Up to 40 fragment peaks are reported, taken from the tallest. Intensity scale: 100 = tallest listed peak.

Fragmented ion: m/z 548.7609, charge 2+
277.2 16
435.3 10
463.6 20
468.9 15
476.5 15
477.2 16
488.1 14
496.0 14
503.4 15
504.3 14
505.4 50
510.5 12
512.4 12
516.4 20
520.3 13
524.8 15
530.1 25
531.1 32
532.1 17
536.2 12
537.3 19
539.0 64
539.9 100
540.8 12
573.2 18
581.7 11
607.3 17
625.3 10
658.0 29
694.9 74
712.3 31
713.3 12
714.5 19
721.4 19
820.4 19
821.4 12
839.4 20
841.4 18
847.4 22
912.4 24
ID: SPAESSIYDK (confidence 99%)
Mods: none | Precursor mass error: -1.1 ppm | Matched intensity: 30% | Observed mass: 1095.507 Da | Order not fixed by the main ion series: S6-K10
Fragment ions: 505.4 (y9++), 520.3 (y4-H2O+), 539.9 (prec-H2O++), 607.3 (y5-H2O+), 625.3 (y5+), 712.3 (y6+), 713.3 (y6+ isotope), 841.4 (y7+), 912.4 (y8+)

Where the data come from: organism=Magallana gigas. Sample details: material: gill mitochondria; extract: phosphoprotein-enriched mitochondrial proteins. Enzymatic digestion was performed using trypsin. Fragments were measured at unit resolution, so match them within 0.5 m/z.